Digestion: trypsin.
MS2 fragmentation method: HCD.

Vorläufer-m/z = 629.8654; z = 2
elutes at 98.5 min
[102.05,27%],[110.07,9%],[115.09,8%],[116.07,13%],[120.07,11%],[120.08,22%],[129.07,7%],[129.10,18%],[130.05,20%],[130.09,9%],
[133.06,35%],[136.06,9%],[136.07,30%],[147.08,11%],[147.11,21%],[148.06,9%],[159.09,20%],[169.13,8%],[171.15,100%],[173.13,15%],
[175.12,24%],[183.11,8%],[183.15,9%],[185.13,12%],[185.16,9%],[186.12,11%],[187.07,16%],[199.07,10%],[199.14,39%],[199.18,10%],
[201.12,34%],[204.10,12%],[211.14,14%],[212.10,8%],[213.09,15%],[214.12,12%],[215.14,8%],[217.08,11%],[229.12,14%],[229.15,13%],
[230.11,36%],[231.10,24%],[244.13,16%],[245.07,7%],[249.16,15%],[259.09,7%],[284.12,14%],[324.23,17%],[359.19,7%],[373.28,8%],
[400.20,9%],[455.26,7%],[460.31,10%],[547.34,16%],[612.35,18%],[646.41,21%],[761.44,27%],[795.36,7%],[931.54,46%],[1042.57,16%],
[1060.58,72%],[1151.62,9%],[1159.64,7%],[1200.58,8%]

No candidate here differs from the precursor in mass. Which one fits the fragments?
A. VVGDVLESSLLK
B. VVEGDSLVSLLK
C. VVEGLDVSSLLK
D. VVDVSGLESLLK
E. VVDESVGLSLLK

The answer is C, VVEGLDVSSLLK. Matched ions (b and y): 7 for A, 7 for B, 10 for C, 6 for D and 6 for E.

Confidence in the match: 99%
Peak annotations:
mz,ion
171.15,a(2)
1060.58,y(10)
931.54,y(9)
199.14,b(2)
102.05,imm. E
761.44,y(7)
646.41,y(6)
147.11,y(1)
129.10,y(1)-H2O
547.34,y(5)
1042.57,y(10)-H2O
460.31,y(4)
130.09,y(1)-NH3
373.28,y(3)
1159.64,y(11)